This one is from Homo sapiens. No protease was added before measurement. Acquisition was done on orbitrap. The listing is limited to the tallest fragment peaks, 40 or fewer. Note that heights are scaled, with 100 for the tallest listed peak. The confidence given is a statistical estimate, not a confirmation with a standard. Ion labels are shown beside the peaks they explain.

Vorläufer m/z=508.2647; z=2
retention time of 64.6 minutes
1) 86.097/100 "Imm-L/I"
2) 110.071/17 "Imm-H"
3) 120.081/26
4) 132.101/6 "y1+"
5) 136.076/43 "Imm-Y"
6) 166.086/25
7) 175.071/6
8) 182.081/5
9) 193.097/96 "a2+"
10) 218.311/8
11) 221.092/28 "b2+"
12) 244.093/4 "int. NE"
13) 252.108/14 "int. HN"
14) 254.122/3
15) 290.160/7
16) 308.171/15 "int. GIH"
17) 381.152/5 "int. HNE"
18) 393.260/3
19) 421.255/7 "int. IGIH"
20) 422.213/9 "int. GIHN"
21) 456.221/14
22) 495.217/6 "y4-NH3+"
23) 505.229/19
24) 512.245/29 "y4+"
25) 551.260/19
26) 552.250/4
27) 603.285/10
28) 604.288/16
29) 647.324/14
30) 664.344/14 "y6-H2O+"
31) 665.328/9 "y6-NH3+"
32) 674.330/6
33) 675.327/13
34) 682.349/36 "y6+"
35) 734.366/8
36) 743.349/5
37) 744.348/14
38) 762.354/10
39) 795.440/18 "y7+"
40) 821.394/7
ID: GYIGIHNEI, 0.98
Mods: none
Calculated monoisotopic mass: 1014.5134 Da
Precursor error: +1.4 ppm
Intensity explained: 66%
Order not shown by the fragments: G1-Y2, G4-I5, H6-E8